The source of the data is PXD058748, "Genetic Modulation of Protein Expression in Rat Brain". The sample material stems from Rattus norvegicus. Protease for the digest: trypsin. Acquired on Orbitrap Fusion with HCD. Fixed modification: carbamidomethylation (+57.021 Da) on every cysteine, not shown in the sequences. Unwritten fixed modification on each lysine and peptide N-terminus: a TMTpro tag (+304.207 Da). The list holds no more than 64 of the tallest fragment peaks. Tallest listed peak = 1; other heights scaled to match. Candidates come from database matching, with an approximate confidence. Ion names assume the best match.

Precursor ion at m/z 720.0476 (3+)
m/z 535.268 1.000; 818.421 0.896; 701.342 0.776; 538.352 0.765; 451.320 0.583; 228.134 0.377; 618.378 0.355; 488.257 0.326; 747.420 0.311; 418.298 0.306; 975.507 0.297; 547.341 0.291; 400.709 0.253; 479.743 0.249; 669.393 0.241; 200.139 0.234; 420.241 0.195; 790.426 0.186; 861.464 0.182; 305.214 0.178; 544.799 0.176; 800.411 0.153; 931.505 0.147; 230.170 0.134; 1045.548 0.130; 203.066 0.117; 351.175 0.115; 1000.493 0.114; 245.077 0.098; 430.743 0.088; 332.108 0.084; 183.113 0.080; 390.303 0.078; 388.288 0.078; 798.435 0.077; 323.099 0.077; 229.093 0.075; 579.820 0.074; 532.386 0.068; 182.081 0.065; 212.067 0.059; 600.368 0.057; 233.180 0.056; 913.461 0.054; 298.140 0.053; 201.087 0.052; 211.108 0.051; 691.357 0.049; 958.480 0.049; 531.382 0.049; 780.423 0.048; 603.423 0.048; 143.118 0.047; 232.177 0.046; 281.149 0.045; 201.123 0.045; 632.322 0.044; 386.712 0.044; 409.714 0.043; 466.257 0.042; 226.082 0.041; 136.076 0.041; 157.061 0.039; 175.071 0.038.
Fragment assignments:
int. SD-CO: 175.071
int. IS-H2O: 183.113
int. IN-CO: 200.139
int. IS: 201.123
int. SD: 203.066
int. IN: 228.134
int. DE: 245.077
cleaved tag: 305.214
int. SDE: 332.108
b1+: 420.241
y1+: 451.320
b2+: 535.268
y2+: 538.352
b3+: 632.322
y3+: 669.393
b4-H2O+: 701.342
y4-H2O+: 780.423
a5+: 790.426
y4+: 798.435
b5-H2O+: 800.411
b5+: 818.421
y5+: 913.461
b6+: 931.505
y6+: 1000.493
b7+: 1045.548
Putative IDs:
- DDPSVINISDEMSK (confidence 99%)
Molecular formula: C79[13C]14H154N18[15N]4O33S
Monoisotopic mass: 2157.1120 Da
Precursor error: +4.1 ppm
Cleavages seen: 12 of 13
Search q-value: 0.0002
Taxon: Rattus norvegicus
Neutral mass: 2157.121 Da